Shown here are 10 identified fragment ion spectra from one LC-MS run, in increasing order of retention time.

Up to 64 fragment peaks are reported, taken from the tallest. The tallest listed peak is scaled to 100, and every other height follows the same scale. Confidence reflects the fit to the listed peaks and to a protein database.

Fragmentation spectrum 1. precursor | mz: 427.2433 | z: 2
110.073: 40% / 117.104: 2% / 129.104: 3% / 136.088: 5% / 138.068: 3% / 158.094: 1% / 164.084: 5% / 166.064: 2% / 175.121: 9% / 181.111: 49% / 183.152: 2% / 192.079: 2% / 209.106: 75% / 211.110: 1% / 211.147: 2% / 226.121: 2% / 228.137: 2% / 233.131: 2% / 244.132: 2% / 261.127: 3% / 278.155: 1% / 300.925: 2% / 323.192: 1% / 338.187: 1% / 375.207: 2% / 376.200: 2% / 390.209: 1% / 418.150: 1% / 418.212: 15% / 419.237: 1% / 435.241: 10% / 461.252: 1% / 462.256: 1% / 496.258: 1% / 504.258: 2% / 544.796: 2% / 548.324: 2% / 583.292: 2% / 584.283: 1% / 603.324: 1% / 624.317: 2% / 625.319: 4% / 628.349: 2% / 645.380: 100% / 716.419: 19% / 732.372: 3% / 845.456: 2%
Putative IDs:
#1 HAPIPYR 99%
Assigned peaks:
645.38 → y5
209.11 → b2
181.11 → a2
110.07 → imm H
716.42 → y6
418.21 → y3-NH3
435.24 → y3
175.12 → y1
261.13 → int PY
628.35 → y5-NH3
183.15 → int PI-CO
548.32 → y4
233.13 → int PY-CO
211.15 → int PI
158.09 → y1-NH3
323.19 → y5^2
338.19 → y2

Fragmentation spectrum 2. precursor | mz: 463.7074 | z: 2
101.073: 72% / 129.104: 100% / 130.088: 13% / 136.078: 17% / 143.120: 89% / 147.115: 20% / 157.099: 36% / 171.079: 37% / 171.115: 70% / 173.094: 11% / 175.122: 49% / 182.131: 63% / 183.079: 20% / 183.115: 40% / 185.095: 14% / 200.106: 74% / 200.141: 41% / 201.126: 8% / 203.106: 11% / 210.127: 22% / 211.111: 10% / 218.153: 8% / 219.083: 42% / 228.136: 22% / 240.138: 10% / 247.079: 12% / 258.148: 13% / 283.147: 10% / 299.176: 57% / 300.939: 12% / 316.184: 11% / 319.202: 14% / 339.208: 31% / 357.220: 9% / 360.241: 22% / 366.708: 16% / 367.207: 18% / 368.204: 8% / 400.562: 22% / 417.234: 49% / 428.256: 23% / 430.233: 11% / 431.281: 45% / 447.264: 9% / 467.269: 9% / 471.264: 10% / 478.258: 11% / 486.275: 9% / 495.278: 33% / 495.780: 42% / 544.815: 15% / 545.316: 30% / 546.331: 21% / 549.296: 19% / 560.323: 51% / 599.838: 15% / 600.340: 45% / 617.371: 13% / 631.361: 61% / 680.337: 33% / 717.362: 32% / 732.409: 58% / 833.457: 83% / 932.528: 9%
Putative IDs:
#1 DMMATTEK 90%
Assigned peaks:
129.10 → y1-H2O
219.08 → a2
680.34 → y6
147.12 → y1
549.30 → y5
130.09 → y1-NH3
258.15 → y2-H2O
247.08 → b2
478.26 → y4
Another precursor seems to contribute: VAQVGVTTAEAGKR (3+, m/z 462.93): b2 171.12, y1 175.12, b3 299.18, y3 360.24, y4 431.28, y5 560.32, y6 631.36, y7 732.41, y8 833.46, y9 932.53

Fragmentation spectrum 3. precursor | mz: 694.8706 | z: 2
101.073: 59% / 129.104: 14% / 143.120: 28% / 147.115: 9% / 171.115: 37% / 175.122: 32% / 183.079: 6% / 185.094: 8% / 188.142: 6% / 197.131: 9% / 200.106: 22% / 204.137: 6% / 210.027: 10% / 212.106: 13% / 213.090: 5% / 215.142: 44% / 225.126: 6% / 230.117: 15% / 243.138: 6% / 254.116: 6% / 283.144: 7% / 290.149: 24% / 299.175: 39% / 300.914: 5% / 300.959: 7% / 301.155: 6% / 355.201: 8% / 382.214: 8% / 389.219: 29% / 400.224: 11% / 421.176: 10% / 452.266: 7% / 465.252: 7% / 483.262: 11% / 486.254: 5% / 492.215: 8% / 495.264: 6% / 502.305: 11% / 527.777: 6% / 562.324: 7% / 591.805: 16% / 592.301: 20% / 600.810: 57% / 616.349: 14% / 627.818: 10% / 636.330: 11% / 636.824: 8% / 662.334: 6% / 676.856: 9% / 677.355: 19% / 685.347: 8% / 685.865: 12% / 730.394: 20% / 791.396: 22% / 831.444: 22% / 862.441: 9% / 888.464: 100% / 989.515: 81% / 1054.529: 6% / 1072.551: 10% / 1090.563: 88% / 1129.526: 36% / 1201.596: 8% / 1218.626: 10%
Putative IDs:
#1 VAQTTGTNNIVDR 99%
Assigned peaks:
888.46 → y8
1090.56 → y10
989.52 → y9
101.07 → imm Q
600.81 → y11-H2O^2
299.18 → b3
171.12 → b2
175.12 → y1
389.22 → y3
143.12 → a2
290.15 → y2
831.44 → y7
200.11 → int AQ
730.39 → y6
230.12 → int QT
616.35 → y5
212.11 → int QT-H2O
685.87 → parent-H2O^2
400.22 → b4
483.26 → b5-H2O
502.31 → y4
636.33 → y12-H2O^2
1072.55 → y10-H2O
1218.63 → y11
1201.60 → y11-NH3
636.82 → y12-NH3^2
382.21 → b4-H2O
283.14 → int AQT-H2O
301.16 → int AQT
495.26 → y9^2
486.25 → y9-H2O^2

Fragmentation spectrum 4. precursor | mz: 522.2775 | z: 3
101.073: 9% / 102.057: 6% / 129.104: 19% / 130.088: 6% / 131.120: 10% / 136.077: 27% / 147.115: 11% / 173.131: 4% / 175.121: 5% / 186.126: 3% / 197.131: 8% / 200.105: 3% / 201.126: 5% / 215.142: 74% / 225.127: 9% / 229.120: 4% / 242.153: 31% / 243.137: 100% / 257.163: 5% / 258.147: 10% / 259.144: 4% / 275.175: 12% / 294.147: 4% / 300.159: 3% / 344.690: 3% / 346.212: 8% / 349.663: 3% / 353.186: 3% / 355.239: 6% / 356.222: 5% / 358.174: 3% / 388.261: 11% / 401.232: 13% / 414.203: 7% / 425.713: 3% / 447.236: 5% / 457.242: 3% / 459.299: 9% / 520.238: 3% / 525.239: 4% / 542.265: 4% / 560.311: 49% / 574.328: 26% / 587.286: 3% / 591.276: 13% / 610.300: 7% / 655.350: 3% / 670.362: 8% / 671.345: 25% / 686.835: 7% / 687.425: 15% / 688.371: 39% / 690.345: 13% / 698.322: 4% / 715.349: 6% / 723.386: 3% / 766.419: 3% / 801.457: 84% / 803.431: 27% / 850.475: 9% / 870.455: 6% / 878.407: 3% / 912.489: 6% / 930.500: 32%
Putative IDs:
#1 SKNEQQYLDLAQK 99%
Assigned peaks:
136.08 → imm Y
574.33 → y5
129.10 → y1-H2O
275.18 → y2
147.12 → y1
258.15 → y2-NH3
101.07 → imm Q
459.30 → y4
850.48 → y7
346.21 → y3
610.30 → b10^2
715.35 → b6
130.09 → y1-NH3
102.06 → imm E
257.16 → y2-H2O
294.15 → b5^2
698.32 → b6-NH3
878.41 → b7
587.29 → b5
358.17 → b6^2
349.66 → b6-NH3^2
Another precursor seems to contribute: IEIQGDLQK (2+, m/z 522.30): b2 243.14, b3 356.22, y3 388.26, y5 560.31, y6 688.37, y7 801.46, y8 930.50

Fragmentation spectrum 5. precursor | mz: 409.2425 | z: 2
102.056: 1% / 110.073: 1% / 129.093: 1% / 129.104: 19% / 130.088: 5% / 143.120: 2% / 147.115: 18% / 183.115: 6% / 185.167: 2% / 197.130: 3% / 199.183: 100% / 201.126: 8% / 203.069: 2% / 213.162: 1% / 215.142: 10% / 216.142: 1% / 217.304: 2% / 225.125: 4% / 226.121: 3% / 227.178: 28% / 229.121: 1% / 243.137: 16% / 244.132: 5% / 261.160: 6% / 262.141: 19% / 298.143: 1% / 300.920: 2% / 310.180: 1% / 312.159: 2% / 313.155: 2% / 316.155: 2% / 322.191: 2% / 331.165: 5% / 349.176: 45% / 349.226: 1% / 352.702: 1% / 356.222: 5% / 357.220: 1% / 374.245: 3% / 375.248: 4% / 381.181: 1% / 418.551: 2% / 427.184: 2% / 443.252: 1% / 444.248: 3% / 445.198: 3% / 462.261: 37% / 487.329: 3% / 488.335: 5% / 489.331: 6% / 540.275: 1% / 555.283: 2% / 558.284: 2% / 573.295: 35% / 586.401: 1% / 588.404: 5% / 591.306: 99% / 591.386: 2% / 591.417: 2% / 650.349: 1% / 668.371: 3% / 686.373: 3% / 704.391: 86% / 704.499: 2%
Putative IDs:
#1 ILELSDK 99%
Assigned peaks:
199.18 → a2
591.31 → y5
704.39 → y6
349.18 → y3
462.26 → y4
573.30 → y5-H2O
227.18 → b2
262.14 → y2
129.10 → y1-H2O
147.12 → y1
243.14 → int LE
215.14 → int LE-CO
201.13 → int LS
183.12 → int LS-H2O
331.17 → y3-H2O
356.22 → b3
130.09 → y1-NH3
244.13 → y2-H2O
225.13 → int LE-H2O
686.37 → y6-H2O
445.20 → int ELSD
444.25 → y4-H2O
203.07 → int SD
316.16 → int LSD
298.14 → int LSD-H2O
352.70 → y6^2
102.06 → imm E
443.25 → int LELS

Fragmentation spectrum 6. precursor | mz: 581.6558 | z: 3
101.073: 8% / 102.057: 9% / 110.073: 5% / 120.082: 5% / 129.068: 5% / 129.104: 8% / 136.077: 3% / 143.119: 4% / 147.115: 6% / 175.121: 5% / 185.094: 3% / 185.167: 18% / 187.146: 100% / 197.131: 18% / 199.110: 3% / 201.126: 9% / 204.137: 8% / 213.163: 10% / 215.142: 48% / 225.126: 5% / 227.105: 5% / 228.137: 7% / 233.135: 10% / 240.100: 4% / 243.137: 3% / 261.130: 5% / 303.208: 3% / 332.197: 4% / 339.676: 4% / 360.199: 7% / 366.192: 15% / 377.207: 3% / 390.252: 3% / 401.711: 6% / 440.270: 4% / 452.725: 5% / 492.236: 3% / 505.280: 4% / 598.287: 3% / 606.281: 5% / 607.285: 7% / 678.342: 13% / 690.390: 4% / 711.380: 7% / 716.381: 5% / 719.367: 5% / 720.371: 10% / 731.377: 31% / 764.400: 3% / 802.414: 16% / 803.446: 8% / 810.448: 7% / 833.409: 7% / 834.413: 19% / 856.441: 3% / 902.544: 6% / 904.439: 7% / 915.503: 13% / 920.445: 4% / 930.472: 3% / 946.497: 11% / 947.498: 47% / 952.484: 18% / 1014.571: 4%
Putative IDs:
#1 QTVDATLVIAPEDSKR 90%
Assigned peaks:
731.38 → y6
802.41 → y7
366.19 → y6^2
915.50 → y8
102.06 → imm E
101.07 → a1
711.38 → b7-H2O
810.45 → b8-H2O
401.71 → y7^2
175.12 → y1
1014.57 → y9
505.28 → y4
598.29 → b6-H2O
390.25 → y3
Another precursor seems to contribute: TILNLNDTEK (2+, m/z 580.82): y1 147.12, b2 215.14, y3 377.21, y4 492.24, y5 606.28, y6 719.37, y7 833.41, y8 946.50

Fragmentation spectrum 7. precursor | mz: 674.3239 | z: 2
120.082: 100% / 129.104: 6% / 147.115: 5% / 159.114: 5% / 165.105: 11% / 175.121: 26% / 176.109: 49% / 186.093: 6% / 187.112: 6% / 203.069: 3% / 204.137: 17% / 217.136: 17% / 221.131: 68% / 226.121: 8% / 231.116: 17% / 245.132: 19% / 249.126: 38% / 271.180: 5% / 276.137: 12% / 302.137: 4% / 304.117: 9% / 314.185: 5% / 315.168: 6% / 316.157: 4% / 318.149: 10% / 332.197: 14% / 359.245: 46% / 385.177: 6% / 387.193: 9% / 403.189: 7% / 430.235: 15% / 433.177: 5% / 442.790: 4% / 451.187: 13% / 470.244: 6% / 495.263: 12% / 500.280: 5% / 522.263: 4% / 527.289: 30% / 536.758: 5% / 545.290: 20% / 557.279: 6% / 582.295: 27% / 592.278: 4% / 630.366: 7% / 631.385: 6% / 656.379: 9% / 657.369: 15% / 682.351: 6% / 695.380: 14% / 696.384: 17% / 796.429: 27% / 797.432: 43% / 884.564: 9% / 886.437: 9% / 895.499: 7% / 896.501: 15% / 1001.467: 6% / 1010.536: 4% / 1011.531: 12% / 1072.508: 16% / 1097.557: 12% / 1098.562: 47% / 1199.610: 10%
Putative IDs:
#1 FQADGFHPSWR 99%
Assigned peaks:
120.08 → imm F
175.12 → y1
545.29 → y4
1072.51 → y9
276.14 → b2
886.44 → y7
682.35 → y5
1001.47 → y8
536.76 → y9^2
592.28 → y10-NH3^2
Another precursor seems to contribute: FTSDVTLSYQGK (2+, m/z 673.34): y1 147.12, y2 204.14, b2 249.13, y3 332.20, b4 451.19, y4 495.26, y5 582.30, y6 695.38, y7 796.43, y8 895.50, y10 1097.56

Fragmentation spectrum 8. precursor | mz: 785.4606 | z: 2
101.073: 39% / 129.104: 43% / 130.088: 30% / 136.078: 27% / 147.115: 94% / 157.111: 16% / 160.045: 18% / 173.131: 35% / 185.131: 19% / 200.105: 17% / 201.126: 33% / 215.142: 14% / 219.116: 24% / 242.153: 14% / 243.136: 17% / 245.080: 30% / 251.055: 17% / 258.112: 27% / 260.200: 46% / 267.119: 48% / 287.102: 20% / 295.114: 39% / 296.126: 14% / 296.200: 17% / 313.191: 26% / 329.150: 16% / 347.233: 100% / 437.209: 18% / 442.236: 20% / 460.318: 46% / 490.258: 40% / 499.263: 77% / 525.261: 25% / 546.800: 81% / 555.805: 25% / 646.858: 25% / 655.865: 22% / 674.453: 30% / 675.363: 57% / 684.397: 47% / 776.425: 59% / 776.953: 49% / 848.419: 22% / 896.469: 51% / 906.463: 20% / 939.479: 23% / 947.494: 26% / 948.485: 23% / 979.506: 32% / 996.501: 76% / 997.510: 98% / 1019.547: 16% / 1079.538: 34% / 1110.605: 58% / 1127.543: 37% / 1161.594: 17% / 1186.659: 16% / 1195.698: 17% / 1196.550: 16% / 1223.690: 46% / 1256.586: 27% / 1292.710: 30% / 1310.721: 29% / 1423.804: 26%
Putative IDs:
#1 RQAITNPDTIISIK 90%
Assigned peaks:
347.23 → y3
997.51 → b9
147.12 → y1
546.80 → b10-H2O^2
499.26 → b9^2
1110.61 → b10
896.47 → b8
776.95 → parent-NH3^2
460.32 → y4
1223.69 → b11
260.20 → y2
129.10 → y1-H2O
490.26 → b9-H2O^2
101.07 → imm Q
173.13 → int IS-CO
201.13 → int IS
979.51 → b9-H2O
130.09 → y1-NH3
674.45 → y6
1292.71 → b12-H2O
1310.72 → b12
313.19 → int QAI
1423.80 → b13
555.81 → b10^2
646.86 → b12-H2O^2
655.87 → b12^2
185.13 → int AI
1195.70 → a11
200.11 → int QA
215.14 → int IT

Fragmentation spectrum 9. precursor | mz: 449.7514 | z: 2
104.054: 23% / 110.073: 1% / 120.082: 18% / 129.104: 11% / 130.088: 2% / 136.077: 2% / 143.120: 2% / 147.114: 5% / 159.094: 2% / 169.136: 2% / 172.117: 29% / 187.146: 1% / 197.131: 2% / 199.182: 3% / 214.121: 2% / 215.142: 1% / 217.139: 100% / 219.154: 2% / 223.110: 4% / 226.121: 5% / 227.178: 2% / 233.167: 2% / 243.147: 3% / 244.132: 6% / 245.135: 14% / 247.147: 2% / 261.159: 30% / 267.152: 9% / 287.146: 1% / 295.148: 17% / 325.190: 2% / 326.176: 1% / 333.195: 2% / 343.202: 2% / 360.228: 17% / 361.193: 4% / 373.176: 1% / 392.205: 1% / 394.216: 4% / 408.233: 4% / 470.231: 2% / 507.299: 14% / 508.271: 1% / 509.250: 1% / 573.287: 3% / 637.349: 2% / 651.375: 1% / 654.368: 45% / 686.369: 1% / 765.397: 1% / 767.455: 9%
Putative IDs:
#1 MIFFVNK 99%
Assigned peaks:
217.14 → a2
654.37 → y5
261.16 → y2
104.05 → imm M
120.08 → imm F
295.15 → int FF
360.23 → y3
507.30 → y4
245.14 → b2
129.10 → y1-H2O
267.15 → int FF-CO
767.46 → y6
244.13 → y2-NH3
147.11 → y1
394.22 → int FFV
361.19 → int FVN
408.23 → int IFF
243.15 → y2-H2O
130.09 → y1-NH3
343.20 → y3-NH3
219.15 → int FV-CO
247.15 → int FV
214.12 → int VN
392.21 → b3

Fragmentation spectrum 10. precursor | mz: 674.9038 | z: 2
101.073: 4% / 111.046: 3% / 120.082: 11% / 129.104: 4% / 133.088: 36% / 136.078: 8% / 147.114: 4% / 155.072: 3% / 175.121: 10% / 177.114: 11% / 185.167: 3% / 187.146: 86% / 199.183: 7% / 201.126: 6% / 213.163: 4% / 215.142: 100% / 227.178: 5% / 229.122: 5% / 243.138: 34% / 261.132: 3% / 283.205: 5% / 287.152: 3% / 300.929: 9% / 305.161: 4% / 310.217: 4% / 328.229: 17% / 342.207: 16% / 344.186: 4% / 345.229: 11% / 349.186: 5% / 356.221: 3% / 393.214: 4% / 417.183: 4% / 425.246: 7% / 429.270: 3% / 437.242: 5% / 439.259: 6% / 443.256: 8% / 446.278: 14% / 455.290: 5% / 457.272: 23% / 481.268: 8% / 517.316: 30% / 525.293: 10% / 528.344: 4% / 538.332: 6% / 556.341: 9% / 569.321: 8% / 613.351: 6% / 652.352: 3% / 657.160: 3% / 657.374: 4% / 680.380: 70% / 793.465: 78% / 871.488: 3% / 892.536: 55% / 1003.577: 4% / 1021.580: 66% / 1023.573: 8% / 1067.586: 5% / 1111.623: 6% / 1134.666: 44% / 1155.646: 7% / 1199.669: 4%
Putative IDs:
#1 TLIEVLYATGLR 99%
Assigned peaks:
215.14 → b2
187.15 → a2
793.47 → y7
680.38 → y6
1021.58 → y9
892.54 → y8
1134.67 → y10
243.14 → int IE
517.32 → y5
457.27 → b4
328.23 → b3
342.21 → int IEV
446.28 → y4
345.23 → y3
175.12 → y1
556.34 → b5
136.08 → imm Y
199.18 → int LI-CO
538.33 → b5-H2O
201.13 → int EV-CO
439.26 → b4-H2O
227.18 → int LI
455.29 → int LIEV
229.12 → int EV
1003.58 → y9-H2O
310.22 → b3-H2O
528.34 → a5
213.16 → int VL
185.17 → int VL-CO
356.22 → int LIE

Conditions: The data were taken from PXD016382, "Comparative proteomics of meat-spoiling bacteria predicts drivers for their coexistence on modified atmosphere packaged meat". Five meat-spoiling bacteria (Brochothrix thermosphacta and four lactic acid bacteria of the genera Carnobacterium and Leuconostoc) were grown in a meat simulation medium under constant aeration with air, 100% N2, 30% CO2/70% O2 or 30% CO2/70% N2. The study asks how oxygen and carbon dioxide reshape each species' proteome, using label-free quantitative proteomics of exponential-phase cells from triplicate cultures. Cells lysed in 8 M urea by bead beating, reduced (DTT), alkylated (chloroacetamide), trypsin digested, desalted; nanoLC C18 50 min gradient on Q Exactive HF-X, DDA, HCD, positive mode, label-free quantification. Experimental condition: material: bacterial cells; medium: meat simulation medium; time: exponential growth phase. Peptides were produced with trypsin as the protease. Precursors were fragmented using HCD; instrument: Q Exactive HF-X.